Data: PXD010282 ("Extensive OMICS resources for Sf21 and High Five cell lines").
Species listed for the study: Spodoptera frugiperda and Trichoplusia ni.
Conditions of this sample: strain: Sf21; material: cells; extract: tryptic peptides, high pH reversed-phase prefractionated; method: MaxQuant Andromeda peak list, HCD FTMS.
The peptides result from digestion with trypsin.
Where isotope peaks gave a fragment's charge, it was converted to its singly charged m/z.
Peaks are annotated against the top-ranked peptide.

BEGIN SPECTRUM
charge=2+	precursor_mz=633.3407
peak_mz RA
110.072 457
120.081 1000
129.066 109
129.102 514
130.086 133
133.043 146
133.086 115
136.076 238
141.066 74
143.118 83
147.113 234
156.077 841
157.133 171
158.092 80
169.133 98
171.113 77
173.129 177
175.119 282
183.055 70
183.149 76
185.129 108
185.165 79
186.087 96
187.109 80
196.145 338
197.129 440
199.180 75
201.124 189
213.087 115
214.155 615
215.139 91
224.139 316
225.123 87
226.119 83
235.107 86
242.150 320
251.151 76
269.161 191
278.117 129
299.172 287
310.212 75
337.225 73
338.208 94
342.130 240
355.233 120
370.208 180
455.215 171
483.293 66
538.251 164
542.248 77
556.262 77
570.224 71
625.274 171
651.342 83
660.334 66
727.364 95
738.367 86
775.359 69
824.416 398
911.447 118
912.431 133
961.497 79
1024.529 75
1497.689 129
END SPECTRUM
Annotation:
* 156.08 = y1
* 269.16 = y2
* 370.21 = y3
* 483.29 = y4
* 727.36 = y6
* 824.42 = y7
* 911.45 = y8
* 1024.53 = y9
* 242.15 = b2
* 355.23 = b3
* 251.15 = y2-H2O
* 224.14 = b2-H2O
* 225.12 = b2-NH3
* 337.23 = b3-H2O
* 338.21 = b3-NH3
* 214.16 = a2
* 342.13 = PDE internal
* 455.22 = PDEL internal
* 556.26 = PDELT internal
* 110.07 = imm. H
Rank 1: QLISPDELTLH, firm
Modifications: none
Molecular formula: C56H92N14O19
Error: +0.4 ppm
Bonds covered: 8 of 10
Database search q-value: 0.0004
Precursor neutral mass: 1264.667 Da
Termini: one end was not made by the enzyme